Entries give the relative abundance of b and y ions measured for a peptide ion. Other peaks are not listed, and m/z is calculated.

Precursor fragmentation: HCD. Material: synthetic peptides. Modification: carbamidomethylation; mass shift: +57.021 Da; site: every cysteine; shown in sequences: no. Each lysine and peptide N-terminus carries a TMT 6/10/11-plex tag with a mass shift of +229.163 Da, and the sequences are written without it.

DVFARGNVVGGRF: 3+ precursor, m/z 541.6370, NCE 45
    m_z: 166.09, intensity: 250, id: y1
    m_z: 322.19, intensity: 50, id: y2
    m_z: 345.20, intensity: 999, id: b1
    m_z: 379.21, intensity: 60, id: y3
    m_z: 409.74, intensity: 170, id: b5²⁺
    m_z: 436.23, intensity: 529, id: y4
    m_z: 438.25, intensity: 50, id: b6²⁺
    m_z: 444.27, intensity: 999, id: b2
    m_z: 481.27, intensity: 270, id: y9²⁺
    m_z: 495.27, intensity: 500, id: b7²⁺
    m_z: 516.79, intensity: 140, id: y10²⁺
    m_z: 535.30, intensity: 440, id: y5
    m_z: 544.81, intensity: 300, id: b8²⁺
    m_z: 590.32, intensity: 80, id: y11²⁺
    m_z: 591.33, intensity: 759, id: b3
    m_z: 594.34, intensity: 90, id: b9²⁺
    m_z: 622.85, intensity: 130, id: b10²⁺
    m_z: 634.37, intensity: 180, id: y6
    m_z: 639.86, intensity: 200, id: y12²⁺
    m_z: 651.36, intensity: 130, id: b11²⁺
    m_z: 662.37, intensity: 330, id: b4
    m_z: 748.41, intensity: 50, id: y7
    m_z: 805.43, intensity: 220, id: y8
    m_z: 989.54, intensity: 20, id: b7
    m_z: 1088.60, intensity: 20, id: b8

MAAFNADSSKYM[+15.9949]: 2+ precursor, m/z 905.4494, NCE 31
    m_z: 329.12, intensity: 45, id: y2
    m_z: 361.21, intensity: 999, id: b1
    m_z: 432.25, intensity: 954, id: b2
    m_z: 503.28, intensity: 954, id: b3
    m_z: 650.35, intensity: 545, id: b4
    m_z: 686.37, intensity: 91, id: y3
    m_z: 741.39, intensity: 681, id: b10²⁺
    m_z: 764.40, intensity: 409, id: b5
    m_z: 773.41, intensity: 91, id: y4
    m_z: 822.93, intensity: 681, id: b11²⁺
    m_z: 835.43, intensity: 227, id: b6
    m_z: 860.44, intensity: 363, id: y5
    m_z: 950.46, intensity: 681, id: b7
    m_z: 975.47, intensity: 45, id: y6
    m_z: 1037.49, intensity: 91, id: b8
    m_z: 1046.50, intensity: 91, id: y7
    m_z: 1160.55, intensity: 91, id: y8
    m_z: 1307.61, intensity: 45, id: y9
    m_z: 1449.69, intensity: 45, id: y11

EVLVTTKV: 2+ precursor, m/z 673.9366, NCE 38
    m_z: 359.21, intensity: 999, id: b1
    m_z: 458.28, intensity: 739, id: b2
    m_z: 475.34, intensity: 380, id: y2
    m_z: 571.37, intensity: 829, id: b3
    m_z: 576.39, intensity: 290, id: y3
    m_z: 615.40, intensity: 579, id: b7²⁺
    m_z: 670.43, intensity: 639, id: b4
    m_z: 677.44, intensity: 719, id: y4
    m_z: 771.48, intensity: 200, id: b5
    m_z: 776.51, intensity: 350, id: y5
    m_z: 872.53, intensity: 130, id: b6
    m_z: 889.59, intensity: 370, id: y6
    m_z: 988.66, intensity: 220, id: y7

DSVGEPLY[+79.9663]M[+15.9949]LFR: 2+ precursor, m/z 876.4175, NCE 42
    m_z: 175.12, intensity: 569, id: y1
    m_z: 322.19, intensity: 180, id: y2
    m_z: 345.20, intensity: 629, id: b1
    m_z: 432.23, intensity: 579, id: b2
    m_z: 435.27, intensity: 120, id: y3
    m_z: 531.30, intensity: 320, id: b3
    m_z: 588.32, intensity: 370, id: b4
    m_z: 717.36, intensity: 999, id: b5
    m_z: 814.41, intensity: 140, id: b6
    m_z: 927.50, intensity: 250, id: b7
    m_z: 1170.53, intensity: 60, id: b8